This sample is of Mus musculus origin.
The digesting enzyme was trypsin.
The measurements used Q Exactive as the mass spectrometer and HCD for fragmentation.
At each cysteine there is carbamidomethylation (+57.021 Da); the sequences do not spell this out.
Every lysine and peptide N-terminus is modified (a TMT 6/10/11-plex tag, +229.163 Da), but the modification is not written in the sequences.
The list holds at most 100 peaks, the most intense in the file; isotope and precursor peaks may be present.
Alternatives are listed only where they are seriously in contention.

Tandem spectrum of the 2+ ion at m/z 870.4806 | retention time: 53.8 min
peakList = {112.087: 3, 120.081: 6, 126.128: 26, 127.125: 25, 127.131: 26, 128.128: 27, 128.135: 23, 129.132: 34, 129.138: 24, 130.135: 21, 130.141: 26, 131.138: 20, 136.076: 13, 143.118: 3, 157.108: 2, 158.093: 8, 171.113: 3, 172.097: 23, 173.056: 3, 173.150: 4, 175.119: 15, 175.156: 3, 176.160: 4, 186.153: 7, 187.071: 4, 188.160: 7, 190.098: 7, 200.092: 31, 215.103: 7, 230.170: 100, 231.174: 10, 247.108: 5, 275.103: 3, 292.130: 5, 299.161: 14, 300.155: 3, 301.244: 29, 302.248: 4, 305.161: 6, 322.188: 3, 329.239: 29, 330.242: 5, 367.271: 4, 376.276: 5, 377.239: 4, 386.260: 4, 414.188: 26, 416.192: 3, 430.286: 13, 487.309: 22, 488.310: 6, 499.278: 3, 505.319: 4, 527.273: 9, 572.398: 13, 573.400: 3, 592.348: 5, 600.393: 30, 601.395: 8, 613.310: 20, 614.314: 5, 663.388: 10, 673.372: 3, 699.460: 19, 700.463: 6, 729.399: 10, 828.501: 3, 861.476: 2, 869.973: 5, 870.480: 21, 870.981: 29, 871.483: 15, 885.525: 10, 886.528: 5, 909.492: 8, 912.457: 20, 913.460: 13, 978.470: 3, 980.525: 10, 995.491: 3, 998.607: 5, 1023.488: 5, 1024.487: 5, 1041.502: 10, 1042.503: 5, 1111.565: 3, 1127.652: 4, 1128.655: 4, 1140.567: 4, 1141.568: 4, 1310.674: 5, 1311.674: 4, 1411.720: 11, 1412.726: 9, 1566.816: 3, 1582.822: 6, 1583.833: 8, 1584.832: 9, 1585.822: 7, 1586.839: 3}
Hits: {"VTGLVEGLEYQFR": "99%"}
Molecular formula: C77[13C]4H127N18[15N]O23
Calculated mass: 1738.9457 Da
Cleavages seen: 11 of 12
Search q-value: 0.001
Order not shown by the fragments: Y10-Q11
Fragment matches: 112.087 imm(R-NH3) | 120.081 imm(F) | 126.128 reporter ion | 127.125 reporter ion | 127.131 reporter ion | 128.128 reporter ion | 128.135 reporter ion | 129.132 reporter ion | 129.138 reporter ion | 130.135 reporter ion | 130.141 reporter ion | 131.138 reporter ion | 136.076 imm(Y) | 143.118 internal GL-CO | 157.108 y1-H2O | 158.093 y1-NH3 | 171.113 internal GL | 175.119 y1 | 187.071 internal EG | 230.170 tag ion | 231.174 tag ion iso1 | 292.130 internal YQ | 300.155 internal EGL | 301.244 a1 | 302.248 a1 iso1 | 305.161 y2-NH3 | 322.188 y2 | 329.239 b1 | 330.242 b1 iso1 | 430.286 b2 | 487.309 b3 | 488.310 b3 iso1 | 572.398 a4 | 573.400 a4 iso1 | 600.393 b4 | 601.395 b4 iso1 | 613.310 y4 | 614.314 y4 iso1 | 699.460 b5 | 700.463 b5 iso1 | 828.501 b6 | 861.476 prec-H2O^2 | 870.480 prec^2 | 870.981 prec^2 iso1 | 871.483 prec^2 iso2 | 885.525 b7 | 886.528 b7 iso1 | 912.457 y7 | 913.460 y7 iso1 | 998.607 b8 | 1023.488 y8-H2O | 1024.487 y8-H2O iso1 | 1041.502 y8 | 1042.503 y8 iso1 | 1127.652 b9 | 1128.655 b9 iso1 | 1140.567 y9 | 1141.568 y9 iso1 | 1310.674 y11 | 1311.674 y11 iso1 | 1411.720 y12 | 1412.726 y12 iso1